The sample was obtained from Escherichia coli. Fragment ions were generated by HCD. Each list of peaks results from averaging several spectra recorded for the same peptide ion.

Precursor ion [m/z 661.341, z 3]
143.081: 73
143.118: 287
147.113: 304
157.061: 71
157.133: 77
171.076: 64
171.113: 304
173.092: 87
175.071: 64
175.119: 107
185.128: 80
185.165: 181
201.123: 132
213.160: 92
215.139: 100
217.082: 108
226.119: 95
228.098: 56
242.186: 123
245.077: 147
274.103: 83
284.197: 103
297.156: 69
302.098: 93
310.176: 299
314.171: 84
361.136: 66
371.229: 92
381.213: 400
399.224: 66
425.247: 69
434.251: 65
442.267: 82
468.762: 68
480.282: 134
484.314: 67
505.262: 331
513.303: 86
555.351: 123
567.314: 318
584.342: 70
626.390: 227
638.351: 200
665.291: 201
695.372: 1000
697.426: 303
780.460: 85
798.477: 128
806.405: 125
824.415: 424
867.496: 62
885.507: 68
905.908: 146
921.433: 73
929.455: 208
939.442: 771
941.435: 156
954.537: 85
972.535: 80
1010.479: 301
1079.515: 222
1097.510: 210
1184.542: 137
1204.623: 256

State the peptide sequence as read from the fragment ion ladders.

The precursor appears at m/z 661.341 with charge 3+; its neutral mass is 1981.001 Da.

Series: y; read from: C-terminus; start: water plus a proton (19.018):
y1 147.113: +128.095 = K
y2 310.176: +163.063 = Y
y3 381.213: +71.037 = A
y4 480.282: +99.069 = V
y5 567.314: +87.032 = S
y6 638.351: +71.037 = A
y7 695.372: +57.021 = G
y8 824.415: +129.043 = E
y9 939.442: +115.027 = D
y10 1010.479: +71.037 = A
y11 1097.510: +87.031 = S
y12 1184.542: +87.032 = S
Last y ion to MH+: 797.47 = an unread stretch

Stepping through the b ions from the N-terminus, beginning from a proton (1.007):
b2 242.186: +241.179 = maybe K + L/I; order not shown
b3 371.229: +129.043 = E
b4 484.314: +113.085 = L/I
b5 555.351: +71.037 = A
b6 626.390: +71.039 = A
b7 697.426: +71.036 = A
b8 798.477: +101.051 = T
b9 885.507: +87.030 = S
b10 972.535: +87.028 = S

These steps get as far as (241.179 Da)ELAAATSSADEGASVAYK, leaving the gaps open. Leu and Ile weigh the same, so both are written L.

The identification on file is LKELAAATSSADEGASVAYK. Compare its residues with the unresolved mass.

241.179: LK, 241.179 by calculation
The whole peptide comes to 1981.000 Da, against 1981.001 measured.

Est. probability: 0.99
Peak identities: 143.081: AA internal, 143.118: VA-CO internal, 147.113: y(1), 157.061: SS-H2O internal, 157.133: LA-CO internal, 171.113: VA internal, 173.092: AT internal, 175.071: SS internal, 185.128: LA internal, 217.082: DE-CO internal, 242.186: b(2), 245.077: DE internal, 274.103: SAD internal, 302.098: DEG internal, 310.176: y(2), 314.171: ELA internal, 361.136: SSAD internal, 371.229: b(3), 381.213: y(3), 434.251: b(9)-H2O²⁺, 442.267: KELA internal, 480.282: y(4), 484.314: b(4), 555.351: b(5), 567.314: y(5), 626.390: b(6), 638.351: y(6), 695.372: y(7), 697.426: b(7), 780.460: b(8)-H2O, 798.477: b(8), 806.405: y(17)²⁺, 824.415: y(8), 867.496: b(9)-H2O, 885.507: b(9), 921.433: y(9)-H2O, 939.442: y(9), 972.535: b(10), 1010.479: y(10), 1097.510: y(11), 1184.542: y(12)